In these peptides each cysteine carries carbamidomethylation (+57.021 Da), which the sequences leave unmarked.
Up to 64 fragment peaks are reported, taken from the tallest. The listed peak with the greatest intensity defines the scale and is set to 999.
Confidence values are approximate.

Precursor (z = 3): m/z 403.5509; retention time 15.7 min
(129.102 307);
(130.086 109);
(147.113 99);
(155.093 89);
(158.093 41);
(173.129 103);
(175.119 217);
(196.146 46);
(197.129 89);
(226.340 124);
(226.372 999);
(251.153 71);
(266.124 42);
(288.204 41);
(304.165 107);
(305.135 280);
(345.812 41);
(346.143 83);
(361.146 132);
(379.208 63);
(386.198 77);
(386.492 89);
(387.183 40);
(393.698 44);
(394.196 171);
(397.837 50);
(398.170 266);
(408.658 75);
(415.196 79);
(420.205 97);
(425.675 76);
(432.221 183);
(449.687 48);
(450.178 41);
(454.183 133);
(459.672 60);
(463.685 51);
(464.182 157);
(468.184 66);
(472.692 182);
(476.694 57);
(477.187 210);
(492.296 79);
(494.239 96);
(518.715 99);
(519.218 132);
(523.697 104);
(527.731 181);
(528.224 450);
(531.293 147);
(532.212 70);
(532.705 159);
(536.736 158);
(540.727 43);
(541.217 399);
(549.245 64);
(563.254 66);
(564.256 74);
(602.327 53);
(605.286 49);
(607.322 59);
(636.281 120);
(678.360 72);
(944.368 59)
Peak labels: y1 at 175.119; y2 at 304.165; y3 at 432.221; y4 at 531.293; y5 at 602.327; b2 at 251.153; b3 at 379.208; b4 at 494.239; b5 at 607.322; b6 at 678.360; y1-17 at 158.093; y3-17 at 415.196
Peptide call: LHQDLAVQER
Match probability: 90%
Other candidates: none
PTMs: none
Calculated monoisotopic mass: 1207.6309 Da
Error: -0.1 ppm
Bond coverage: 8 of 9
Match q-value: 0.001
Source protein: Ras association domain-containing protein 7 (RASSF7, Q02833)
Location: 241-250
Organism: Homo sapiens
Precursor neutral mass: 1207.631 Da
Order not shown by the fragments: L1-H2

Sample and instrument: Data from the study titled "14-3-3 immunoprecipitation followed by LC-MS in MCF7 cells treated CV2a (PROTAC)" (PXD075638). This one is from Homo sapiens. Pan-14-3-3 antibody immunoprecipitation from 1 mg lysate on protein A/G magnetic beads, on-bead trypsin digestion, C18 desalting; nanoLC C18 50 cm, 68 min gradient, Orbitrap Exploris 480, DDA HCD positive mode. Conditions of this sample: strain: MCF7; material: cells; extract: pan-14-3-3 immunoprecipitation. Proteins were subjected to digestion with trypsin. MS instrument: Orbitrap Exploris 480 | fragmentation: HCD.